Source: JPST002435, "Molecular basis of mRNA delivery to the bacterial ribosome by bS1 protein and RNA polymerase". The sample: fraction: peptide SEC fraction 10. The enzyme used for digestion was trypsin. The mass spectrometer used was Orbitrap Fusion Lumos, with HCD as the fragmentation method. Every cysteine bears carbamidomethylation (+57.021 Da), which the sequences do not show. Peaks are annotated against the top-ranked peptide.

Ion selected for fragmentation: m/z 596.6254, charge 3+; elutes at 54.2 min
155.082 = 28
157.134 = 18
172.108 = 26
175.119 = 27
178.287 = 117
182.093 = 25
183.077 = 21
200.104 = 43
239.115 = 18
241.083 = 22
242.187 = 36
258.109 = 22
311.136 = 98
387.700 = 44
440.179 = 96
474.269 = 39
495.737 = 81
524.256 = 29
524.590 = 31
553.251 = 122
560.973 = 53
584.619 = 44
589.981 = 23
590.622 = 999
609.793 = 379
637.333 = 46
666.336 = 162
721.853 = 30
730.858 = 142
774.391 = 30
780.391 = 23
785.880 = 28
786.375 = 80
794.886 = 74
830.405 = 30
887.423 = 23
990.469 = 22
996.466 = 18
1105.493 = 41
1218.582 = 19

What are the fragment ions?
a2 172.108, y1 175.119, b2-H2O 182.093, b2-NH3 183.077, b2 200.104, internal QE 258.109, b3-NH3 311.136, y6++ 387.700, b4-NH3 440.179, y4 474.269, y8++ 495.737, y9++ 553.251, p-H2O+++ 590.622, y10++ 609.793, y5 637.333, y11++ 666.336, y12-H2O++ 721.853, y12++ 730.858, y6 774.391, b7-H2O 780.391, y13-H2O++ 785.880, y13-NH3++ 786.375, y13++ 794.886, y14++ 830.405, y8 990.469, b9-H2O 996.466, y9 1105.493, y10 1218.582

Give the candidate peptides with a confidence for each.
1. QAQEILDTDHYGLER (0.99)